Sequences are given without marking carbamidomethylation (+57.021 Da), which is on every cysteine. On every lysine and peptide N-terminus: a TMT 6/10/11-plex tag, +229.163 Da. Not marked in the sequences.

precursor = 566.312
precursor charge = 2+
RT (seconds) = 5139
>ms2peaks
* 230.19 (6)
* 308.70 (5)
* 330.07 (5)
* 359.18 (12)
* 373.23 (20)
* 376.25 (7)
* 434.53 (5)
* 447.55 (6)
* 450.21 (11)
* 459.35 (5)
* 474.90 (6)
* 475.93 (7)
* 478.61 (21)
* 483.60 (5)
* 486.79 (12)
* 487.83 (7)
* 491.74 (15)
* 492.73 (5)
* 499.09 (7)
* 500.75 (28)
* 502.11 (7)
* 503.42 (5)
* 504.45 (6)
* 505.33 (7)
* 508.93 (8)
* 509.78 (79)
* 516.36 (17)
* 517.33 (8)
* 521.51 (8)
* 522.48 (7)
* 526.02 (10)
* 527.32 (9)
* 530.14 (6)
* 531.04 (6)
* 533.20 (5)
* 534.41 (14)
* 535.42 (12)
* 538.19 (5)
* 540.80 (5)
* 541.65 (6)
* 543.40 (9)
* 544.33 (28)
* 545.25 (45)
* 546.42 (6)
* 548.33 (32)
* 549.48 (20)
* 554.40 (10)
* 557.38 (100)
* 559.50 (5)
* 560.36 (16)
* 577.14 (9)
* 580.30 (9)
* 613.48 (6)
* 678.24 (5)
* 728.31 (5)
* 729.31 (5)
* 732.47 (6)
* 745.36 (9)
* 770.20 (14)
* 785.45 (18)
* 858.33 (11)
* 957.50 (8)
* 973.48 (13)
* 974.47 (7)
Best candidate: EQEEIVR, probability 0.65; else EEIQEVR, probability 0.30
The fragments do not clearly separate these candidates.
Precursor neutral mass: 1130.609 Da
Peak identities for the first candidate: 516.36 = y4 | 359.18 = b1 | 745.36 = b4 | 858.33 = b5 | 957.50 = b6 | 728.31 = b4-NH3 | 459.35 = a2 | 557.38 = parent-H2O++

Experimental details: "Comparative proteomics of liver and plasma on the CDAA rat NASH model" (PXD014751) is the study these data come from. Derived from Rattus norvegicus. Conditions of this sample: strain: Han Wistar (RjHan:WI); time: 12 weeks on diet; diet: CDAA and CSAA animals mixed in one TMT plex. The sample was digested using trypsin. How were the spectra acquired? On Orbitrap Fusion Lumos, using CID. Fragments were measured at unit resolution, so match them within 0.5 m/z.